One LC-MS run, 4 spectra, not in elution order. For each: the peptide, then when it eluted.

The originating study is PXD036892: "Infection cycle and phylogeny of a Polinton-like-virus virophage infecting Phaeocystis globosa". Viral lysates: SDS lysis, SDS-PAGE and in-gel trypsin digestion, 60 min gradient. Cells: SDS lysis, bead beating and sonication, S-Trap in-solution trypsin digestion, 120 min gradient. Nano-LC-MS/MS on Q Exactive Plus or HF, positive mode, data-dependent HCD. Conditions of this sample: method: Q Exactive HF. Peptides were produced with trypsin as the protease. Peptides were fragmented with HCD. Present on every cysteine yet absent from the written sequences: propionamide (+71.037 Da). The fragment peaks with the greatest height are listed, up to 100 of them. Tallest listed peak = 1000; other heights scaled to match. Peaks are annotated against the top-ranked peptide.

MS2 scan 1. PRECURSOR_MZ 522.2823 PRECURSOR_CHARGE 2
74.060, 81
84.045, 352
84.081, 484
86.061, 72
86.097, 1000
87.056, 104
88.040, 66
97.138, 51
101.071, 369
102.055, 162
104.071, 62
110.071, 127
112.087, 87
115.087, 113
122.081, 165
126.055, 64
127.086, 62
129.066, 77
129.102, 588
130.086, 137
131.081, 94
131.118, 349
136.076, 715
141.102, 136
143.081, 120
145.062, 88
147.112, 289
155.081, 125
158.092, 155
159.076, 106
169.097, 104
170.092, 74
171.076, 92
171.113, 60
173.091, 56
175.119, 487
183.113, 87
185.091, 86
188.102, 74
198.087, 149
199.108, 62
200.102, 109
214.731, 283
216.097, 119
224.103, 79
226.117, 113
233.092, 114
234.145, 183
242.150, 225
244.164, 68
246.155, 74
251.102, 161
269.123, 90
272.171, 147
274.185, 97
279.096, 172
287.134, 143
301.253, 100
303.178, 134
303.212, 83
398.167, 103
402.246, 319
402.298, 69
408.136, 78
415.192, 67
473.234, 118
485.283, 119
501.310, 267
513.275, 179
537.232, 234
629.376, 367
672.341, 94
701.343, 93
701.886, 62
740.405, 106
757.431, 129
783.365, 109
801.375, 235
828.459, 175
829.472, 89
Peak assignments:
ion	m/z
y1	175.12
y2	274.19
y3	402.25
y4	501.31
y5	629.38
y6	757.43
y7	828.46
b2	216.10
b3	287.13
b4	415.19
y1-NH3	158.09
y6-NH3	740.41
b2-H2O	198.09
b3-H2O	269.12
b4-NH3	398.17
a1	101.07
a2	188.10
precursor-H2O++	513.28
Q-NH3 immonium	84.05
R-NH3 immonium	112.09
Leading candidate: QSAQQVQVR - firm, 99%
Retention time: 14.2 min

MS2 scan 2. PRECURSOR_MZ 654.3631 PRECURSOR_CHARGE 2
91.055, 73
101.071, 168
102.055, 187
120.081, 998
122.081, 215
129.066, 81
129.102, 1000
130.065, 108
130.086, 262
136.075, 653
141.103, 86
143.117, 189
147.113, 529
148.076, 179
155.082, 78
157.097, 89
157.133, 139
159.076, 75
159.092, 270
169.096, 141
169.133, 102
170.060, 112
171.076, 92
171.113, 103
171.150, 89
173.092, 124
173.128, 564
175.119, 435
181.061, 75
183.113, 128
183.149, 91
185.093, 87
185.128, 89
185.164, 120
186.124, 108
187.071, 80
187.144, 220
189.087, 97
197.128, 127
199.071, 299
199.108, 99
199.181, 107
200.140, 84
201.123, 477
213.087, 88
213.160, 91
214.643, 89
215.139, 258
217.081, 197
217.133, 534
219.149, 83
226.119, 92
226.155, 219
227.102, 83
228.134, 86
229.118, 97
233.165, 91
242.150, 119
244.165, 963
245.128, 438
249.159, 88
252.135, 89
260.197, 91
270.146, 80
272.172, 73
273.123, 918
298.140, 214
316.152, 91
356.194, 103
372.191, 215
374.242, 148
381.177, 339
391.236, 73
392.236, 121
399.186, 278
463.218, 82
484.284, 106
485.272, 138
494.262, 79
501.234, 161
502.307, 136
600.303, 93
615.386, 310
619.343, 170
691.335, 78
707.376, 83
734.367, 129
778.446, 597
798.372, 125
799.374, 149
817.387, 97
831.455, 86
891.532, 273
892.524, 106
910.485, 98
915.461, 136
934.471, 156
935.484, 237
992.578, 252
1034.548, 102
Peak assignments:
ion	m/z
y1	147.11
y2	260.20
y3	374.24
y4	502.31
y5	615.39
y6	778.45
y7	891.53
y8	992.58
b2	217.08
b3	316.15
b8	934.47
y1-H2O	129.10
y1-NH3	130.09
y4-NH3	485.27
b2-H2O	199.07
b3-H2O	298.14
b4-H2O	399.19
a1	102.06
a2	189.09
int. IQN	356.19
Q immonium	101.07
Y immonium	136.08
Leading candidate: ESVTLYIQNLK - firm, 99%
Retention time: 96.7 min

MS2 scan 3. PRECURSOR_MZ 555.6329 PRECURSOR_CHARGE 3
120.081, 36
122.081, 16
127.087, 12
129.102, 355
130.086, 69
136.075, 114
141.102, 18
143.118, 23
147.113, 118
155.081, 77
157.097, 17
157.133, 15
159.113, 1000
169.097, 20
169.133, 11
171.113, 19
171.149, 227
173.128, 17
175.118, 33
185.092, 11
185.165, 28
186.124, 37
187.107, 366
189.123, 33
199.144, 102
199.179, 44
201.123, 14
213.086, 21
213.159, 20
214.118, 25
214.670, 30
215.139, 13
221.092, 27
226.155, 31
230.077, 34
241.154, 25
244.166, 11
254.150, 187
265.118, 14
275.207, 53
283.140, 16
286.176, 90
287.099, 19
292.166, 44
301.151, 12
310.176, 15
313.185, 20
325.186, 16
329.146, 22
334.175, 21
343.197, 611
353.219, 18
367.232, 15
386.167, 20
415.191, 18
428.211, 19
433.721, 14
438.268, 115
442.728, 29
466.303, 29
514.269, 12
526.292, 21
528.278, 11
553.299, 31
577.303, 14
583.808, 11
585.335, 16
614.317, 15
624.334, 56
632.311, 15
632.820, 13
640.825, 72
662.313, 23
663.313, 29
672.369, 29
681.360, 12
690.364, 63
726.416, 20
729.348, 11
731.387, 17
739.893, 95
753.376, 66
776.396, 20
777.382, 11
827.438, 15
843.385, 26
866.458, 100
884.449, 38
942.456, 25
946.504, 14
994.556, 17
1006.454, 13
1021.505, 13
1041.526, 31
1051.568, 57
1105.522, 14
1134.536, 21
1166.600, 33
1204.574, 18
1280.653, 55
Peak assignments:
ion	m/z
y1	147.11
y2	275.21
y3	438.27
y4	553.30
y5	624.33
y6	753.38
y7	866.46
y8	994.56
y9	1051.57
y9++	526.29
y10	1166.60
y10++	583.81
y11	1280.65
y11++	640.83
y12++	690.36
y13++	739.89
b2	187.11
b3	286.18
b6	614.32
y1-H2O	129.10
y1-NH3	130.09
y11-NH3++	632.31
y12-H2O++	681.36
y13-NH3++	731.39
b2-H2O	169.10
b4-H2O	367.23
a2	159.11
int. VV-CO	171.15
int. GK	186.12
int. VV	199.14
int. VN	214.12
int. ND	230.08
int. NDG	287.10
int. YK	292.17
int. DGK	301.15
int. VVN	313.19
int. VND	329.15
int. VNDG	386.17
int. NDGK	415.19
int. VVND	428.21
Y immonium	136.08
Leading candidate: SVVVNDGKLEADYKK - firm, 99%
Retention time: 38.1 min

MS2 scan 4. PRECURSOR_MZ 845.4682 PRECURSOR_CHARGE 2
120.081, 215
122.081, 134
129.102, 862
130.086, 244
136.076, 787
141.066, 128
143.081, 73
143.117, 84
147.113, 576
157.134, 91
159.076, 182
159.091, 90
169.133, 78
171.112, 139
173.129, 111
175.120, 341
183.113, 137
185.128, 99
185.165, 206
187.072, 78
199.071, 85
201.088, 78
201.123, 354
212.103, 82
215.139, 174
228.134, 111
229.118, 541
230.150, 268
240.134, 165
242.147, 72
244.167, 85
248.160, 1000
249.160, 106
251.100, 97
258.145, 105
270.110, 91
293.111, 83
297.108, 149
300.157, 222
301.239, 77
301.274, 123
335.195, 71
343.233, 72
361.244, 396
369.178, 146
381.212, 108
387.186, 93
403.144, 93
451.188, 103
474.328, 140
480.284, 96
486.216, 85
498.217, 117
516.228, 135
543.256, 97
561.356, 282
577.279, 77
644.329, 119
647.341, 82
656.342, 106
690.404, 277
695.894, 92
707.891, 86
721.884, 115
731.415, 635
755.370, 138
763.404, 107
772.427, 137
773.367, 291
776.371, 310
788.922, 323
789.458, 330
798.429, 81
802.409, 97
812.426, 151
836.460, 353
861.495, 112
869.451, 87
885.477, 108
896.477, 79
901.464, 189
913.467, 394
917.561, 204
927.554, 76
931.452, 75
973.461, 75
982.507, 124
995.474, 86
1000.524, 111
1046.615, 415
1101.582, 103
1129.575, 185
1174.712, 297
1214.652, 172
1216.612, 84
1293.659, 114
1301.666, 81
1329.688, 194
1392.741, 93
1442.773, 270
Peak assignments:
ion	m/z
y1	147.11
y2	248.16
y3	361.24
y4	474.33
y5	561.36
y6	690.40
y7	789.46
y8	917.56
y9	1046.62
y10	1174.71
y12++	695.89
y13++	731.42
y14++	788.92
b2	229.12
b3	300.16
b4	387.19
b5	516.23
b6	644.33
b7	773.37
b8	901.46
b9	1000.52
b10	1129.58
b11	1216.61
b12	1329.69
b13	1442.77
b13++	721.88
b14++	772.43
y1-H2O	129.10
y1-NH3	130.09
y2-H2O	230.15
y3-H2O	343.23
b4-H2O	369.18
b5-H2O	498.22
b7-H2O	755.37
b9-H2O	982.51
b12-H2O++	656.34
b14-H2O++	763.40
a2	201.12
a10	1101.58
precursor-H2O++	836.46
int. AS-H2O	141.07
int. AS	159.08
int. DA	187.07
int. LT	215.14
int. EK-H2O	240.13
int. EK	258.15
int. DASE	403.14
Leading candidate: IDASEKEKVESLLTK - firm, 99%
Retention time: 75.8 min